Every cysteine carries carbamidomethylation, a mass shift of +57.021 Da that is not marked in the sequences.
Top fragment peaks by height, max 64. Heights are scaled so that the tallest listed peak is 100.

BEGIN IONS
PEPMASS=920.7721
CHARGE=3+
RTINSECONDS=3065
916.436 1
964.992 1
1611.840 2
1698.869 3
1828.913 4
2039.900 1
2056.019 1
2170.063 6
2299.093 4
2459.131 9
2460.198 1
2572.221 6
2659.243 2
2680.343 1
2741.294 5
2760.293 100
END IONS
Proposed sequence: TSLCENEVESTGIRPNHDGTFQLR
Match probability: 90%
Mods: only the fixed ones | Formula: C114H182N36O42S | Precursor error: +0.4 ppm | Intensity explained: 91% | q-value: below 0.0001 | Order not fixed by the main ion series: E7-E9, T11-D18, G19-R24
Fragment matches: 2760.293 = prec | 2459.131 = y21 | 2572.221 = y22 | 2170.063 = y19 | 2299.093 = y20 | 1698.869 = y15 | 1611.840 = y14 | 2659.243 = y23 | 2056.019 = y18 | 2039.900 = b18

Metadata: The peptides result from digestion with trypsin. Acquired on timsTOF Pro.